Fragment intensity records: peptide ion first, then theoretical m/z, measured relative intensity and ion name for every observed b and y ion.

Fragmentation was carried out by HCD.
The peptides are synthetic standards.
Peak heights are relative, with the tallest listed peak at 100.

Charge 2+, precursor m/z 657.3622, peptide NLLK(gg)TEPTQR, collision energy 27
1) 175.119,9 = y1
2) 228.134,35 = b2
3) 303.178,2 = y2
4) 341.218,27 = b3
5) 404.225,2 = y3
6) 487.257,22 = y7++
7) 501.278,49 = y4
8) 543.799,52 = y8++
9) 583.356,11 = b4
10) 600.341,33 = y9++
11) 630.321,27 = y5
12) 684.404,5 = b5
13) 731.368,100 = y6
14) 813.446,7 = b6
15) 973.506,81 = y7
16) 1086.590,39 = y8
17) 1139.605,3 = b9

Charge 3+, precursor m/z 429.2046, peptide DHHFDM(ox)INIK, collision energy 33
1) 147.113,67 = y1
2) 195.580,8 = b3++
3) 253.093,62 = b2
4) 260.197,31 = y2
5) 269.114,17 = b4++
6) 326.627,100 = b5++
7) 374.240,50 = y3
8) 390.152,85 = b3
9) 400.145,70 = b6++
10) 448.731,1 = y7++
11) 456.687,6 = b7++
12) 487.324,34 = y4
13) 513.709,6 = b8++
14) 517.260,5 = y8++
15) 537.220,19 = b4
16) 634.359,10 = y5
17) 652.247,33 = b5
18) 749.386,8 = y6
19) 799.283,23 = b6
20) 896.455,1 = y7
21) 912.367,5 = b7
22) 1026.410,4 = b8

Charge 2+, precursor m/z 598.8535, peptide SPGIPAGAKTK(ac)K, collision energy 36
1) 147.113,7 = y1
2) 185.092,14 = b2
3) 242.114,67 = b3
4) 355.198,13 = b4
5) 421.758,13 = y8++
6) 546.361,3 = y4
7) 674.420,8 = y6
8) 745.457,6 = y7
9) 842.509,100 = y8
10) 955.594,1 = y9
11) 1012.615,4 = y10

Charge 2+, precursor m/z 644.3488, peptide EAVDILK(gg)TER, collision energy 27
1) 175.119,9 = y1
2) 201.087,40 = b2
3) 300.155,9 = b3
4) 304.162,9 = y2
5) 380.719,5 = y5++
6) 405.209,41 = y3
7) 415.182,21 = b4
8) 437.261,10 = y6++
9) 494.775,13 = y7++
10) 528.266,13 = b5
11) 544.309,27 = y8++
12) 579.828,6 = y9++
13) 641.350,5 = b6
14) 647.347,76 = y4
15) 760.431,100 = y5
16) 873.515,31 = y6
17) 883.488,4 = b7
18) 984.536,1 = b8
19) 988.542,82 = y7
20) 1087.611,19 = y8
21) 1113.579,1 = b9

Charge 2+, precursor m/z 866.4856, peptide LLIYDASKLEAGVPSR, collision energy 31
1) 175.119,9 = y1
2) 227.175,100 = b2
3) 262.151,2 = y2
4) 340.259,22 = b3
5) 359.204,50 = y3
6) 458.272,4 = y4
7) 478.780,3 = y9++
8) 503.323,2 = b4
9) 515.294,21 = y5
10) 522.296,3 = y10++
11) 557.814,7 = y11++
12) 586.331,40 = y6
13) 615.328,11 = y12++
14) 618.350,5 = b5
15) 689.387,3 = b6
16) 696.859,31 = y13++
17) 715.373,43 = y7
18) 753.402,36 = y14++
19) 776.419,2 = b7
20) 809.944,11 = y15++
21) 828.457,58 = y8
22) 904.514,3 = b8
23) 956.552,28 = y9
24) 1017.598,4 = b9
25) 1043.584,41 = y10
26) 1114.621,39 = y11
27) 1146.641,3 = b10
28) 1217.678,1 = b11
29) 1229.648,48 = y12
30) 1274.699,4 = b12
31) 1373.767,3 = b13
32) 1392.712,50 = y13
33) 1505.796,15 = y14

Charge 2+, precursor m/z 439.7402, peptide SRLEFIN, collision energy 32
1) 133.061,71 = y1
2) 244.140,4 = b2
3) 246.145,3 = y2
4) 357.224,2 = b3
5) 486.267,56 = b4
6) 633.336,100 = b5
7) 746.420,29 = b6